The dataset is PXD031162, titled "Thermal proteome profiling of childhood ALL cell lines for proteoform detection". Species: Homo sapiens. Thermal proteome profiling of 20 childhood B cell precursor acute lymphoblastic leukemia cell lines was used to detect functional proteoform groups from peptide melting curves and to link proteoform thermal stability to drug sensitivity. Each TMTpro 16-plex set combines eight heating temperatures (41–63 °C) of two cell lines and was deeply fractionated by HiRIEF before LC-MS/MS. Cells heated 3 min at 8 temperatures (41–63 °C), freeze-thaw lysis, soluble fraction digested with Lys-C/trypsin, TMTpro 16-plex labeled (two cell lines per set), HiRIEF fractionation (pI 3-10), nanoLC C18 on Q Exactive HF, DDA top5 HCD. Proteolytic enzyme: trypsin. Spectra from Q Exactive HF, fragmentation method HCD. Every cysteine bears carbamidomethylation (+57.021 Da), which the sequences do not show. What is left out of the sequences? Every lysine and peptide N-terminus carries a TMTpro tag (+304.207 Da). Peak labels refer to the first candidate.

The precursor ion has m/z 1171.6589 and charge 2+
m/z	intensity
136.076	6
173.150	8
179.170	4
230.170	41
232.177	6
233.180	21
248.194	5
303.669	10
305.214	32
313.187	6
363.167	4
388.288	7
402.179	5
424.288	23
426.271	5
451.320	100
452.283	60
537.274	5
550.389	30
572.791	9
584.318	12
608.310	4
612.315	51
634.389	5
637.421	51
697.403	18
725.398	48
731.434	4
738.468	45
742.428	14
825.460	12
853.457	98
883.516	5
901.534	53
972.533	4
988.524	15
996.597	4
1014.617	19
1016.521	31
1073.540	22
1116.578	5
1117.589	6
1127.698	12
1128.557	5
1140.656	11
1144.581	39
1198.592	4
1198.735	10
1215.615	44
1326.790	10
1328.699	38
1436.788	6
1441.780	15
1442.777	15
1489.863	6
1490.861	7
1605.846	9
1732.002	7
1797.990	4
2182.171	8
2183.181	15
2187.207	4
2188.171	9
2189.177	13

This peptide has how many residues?
15 amino acid residues.

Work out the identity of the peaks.
y1 (451.320), y2 (550.389), y3 (637.421), y4 (738.468), y5 (901.534), y6 (1014.617), y7 (1127.698), y8 (1198.735), y10 (1326.790), y11 (1489.863), b1 (452.283), b2 (612.315), b3 (725.398), b4 (853.457), b5 (1016.521), b6 (1073.540), b7 (1144.581), b8 (1215.615), b9 (1328.699), b10 (1441.780), y5-H2O (883.516), y6-H2O (996.597), b8-NH3 (1198.592), a1 (424.288), a2 (584.318), a3 (697.403), a4 (825.460), a5 (988.524), a7 (1116.578), internal-GAAL (313.187), internal-YGAA (363.167), internal-CLQ (402.179), imm Y (136.076), intact tag (305.214), a7 isotope (1117.589), b10 isotope (1442.777), y11 isotope (1490.861)

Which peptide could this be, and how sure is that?
FCLQYGAALIYTSVK
Assignment confidence: 99%